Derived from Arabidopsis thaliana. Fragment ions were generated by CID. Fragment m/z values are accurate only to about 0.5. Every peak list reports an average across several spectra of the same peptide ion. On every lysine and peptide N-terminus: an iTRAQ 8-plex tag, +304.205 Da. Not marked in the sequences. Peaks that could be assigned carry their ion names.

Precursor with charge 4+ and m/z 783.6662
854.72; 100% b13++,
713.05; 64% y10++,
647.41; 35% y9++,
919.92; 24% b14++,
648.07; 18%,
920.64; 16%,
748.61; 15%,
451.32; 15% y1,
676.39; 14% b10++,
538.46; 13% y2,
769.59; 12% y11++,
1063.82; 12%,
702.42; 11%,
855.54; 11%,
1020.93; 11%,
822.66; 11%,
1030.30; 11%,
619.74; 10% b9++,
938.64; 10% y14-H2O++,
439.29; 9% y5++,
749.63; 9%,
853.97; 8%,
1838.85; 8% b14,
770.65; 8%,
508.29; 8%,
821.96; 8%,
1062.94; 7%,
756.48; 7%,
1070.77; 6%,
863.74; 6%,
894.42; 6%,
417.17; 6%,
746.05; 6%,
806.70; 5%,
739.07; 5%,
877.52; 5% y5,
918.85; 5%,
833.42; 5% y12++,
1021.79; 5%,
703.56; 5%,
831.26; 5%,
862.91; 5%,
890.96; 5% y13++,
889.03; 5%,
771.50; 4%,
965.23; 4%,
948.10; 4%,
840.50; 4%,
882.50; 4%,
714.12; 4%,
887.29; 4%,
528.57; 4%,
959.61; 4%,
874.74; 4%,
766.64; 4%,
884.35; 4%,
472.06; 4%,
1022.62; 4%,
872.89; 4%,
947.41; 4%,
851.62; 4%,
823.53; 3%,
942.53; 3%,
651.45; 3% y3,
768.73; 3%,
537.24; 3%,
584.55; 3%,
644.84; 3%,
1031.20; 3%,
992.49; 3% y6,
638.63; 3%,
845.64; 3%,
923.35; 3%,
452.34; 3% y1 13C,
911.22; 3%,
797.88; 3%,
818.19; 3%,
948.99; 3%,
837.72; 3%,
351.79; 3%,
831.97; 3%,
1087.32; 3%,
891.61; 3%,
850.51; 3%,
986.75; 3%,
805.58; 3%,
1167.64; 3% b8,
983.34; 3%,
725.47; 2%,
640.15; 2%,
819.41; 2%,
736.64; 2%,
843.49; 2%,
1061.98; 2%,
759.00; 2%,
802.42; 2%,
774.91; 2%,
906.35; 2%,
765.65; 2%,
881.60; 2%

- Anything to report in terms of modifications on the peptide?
  No modification to report.

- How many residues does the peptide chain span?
  The peptide is 23 residues long.

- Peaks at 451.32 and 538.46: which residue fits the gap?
  The match is serine (S): gap 87.14, residue mass 87.03.

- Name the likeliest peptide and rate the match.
  GSEVTFIEALDQLMPGFDPEISK, probability 99%

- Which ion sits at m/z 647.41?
  The peak at m/z 647.41 is assigned to y9++, which represents the last 9 residues (PGFDPEISK), charge 2+.

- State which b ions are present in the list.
  b8, b9, b10, b13 and b14.

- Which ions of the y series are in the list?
  y1, y2, y3, y5, y6, y9, y10, y11, y12 and y13.